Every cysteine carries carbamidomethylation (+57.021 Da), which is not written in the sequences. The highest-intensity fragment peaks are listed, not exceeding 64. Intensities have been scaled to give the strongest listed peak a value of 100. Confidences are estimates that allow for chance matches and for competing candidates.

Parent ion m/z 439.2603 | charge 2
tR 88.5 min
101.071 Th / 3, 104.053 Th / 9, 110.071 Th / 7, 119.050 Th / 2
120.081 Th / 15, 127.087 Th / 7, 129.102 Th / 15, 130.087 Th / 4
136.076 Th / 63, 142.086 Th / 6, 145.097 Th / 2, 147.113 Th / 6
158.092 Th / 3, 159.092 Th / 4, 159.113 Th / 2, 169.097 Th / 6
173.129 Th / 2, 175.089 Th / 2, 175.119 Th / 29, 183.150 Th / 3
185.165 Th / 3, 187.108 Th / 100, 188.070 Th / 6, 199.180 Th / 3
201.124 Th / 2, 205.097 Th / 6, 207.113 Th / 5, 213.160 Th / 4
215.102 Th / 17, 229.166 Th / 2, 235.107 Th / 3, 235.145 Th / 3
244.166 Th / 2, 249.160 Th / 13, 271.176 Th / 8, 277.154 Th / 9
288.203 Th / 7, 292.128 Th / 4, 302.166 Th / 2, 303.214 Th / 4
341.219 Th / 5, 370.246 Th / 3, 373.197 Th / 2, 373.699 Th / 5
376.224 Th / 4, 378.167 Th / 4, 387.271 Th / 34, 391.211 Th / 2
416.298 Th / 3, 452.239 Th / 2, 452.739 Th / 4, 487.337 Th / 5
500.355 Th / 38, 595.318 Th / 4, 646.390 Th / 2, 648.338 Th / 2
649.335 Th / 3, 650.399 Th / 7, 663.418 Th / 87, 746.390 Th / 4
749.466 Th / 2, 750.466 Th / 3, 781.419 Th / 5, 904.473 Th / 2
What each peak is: {"175.119": "y1", "288.203": "y2", "387.271": "y3", "500.355": "y4", "663.418": "y5", "215.102": "b2", "378.167": "b3", "158.092": "y1-17", "271.176": "y2-17", "370.246": "y3-17", "646.390": "y5-17", "187.108": "a2", "185.165": "internal LV-28", "213.160": "internal LV", "249.160": "internal YL-28", "277.154": "internal YL", "376.224": "internal VYL", "136.076": "immonium Y"}
Best hit: DVYLVIR
Assignment confidence: near certain, 99%
Other candidates: none close
Calculated mass: 876.5069 Da
Precursor error: -1.0 ppm
Intensity explained: 68%
Bond coverage: 5 of 6
Precursor neutral mass: 876.506 Da

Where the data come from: Organism(s): Mus musculus. Conditions of this sample: genotype: wild type; material: spleen; extract: integral membrane fraction (carbonate-extracted); time: adult. The peptides come from proteins digested with trypsin.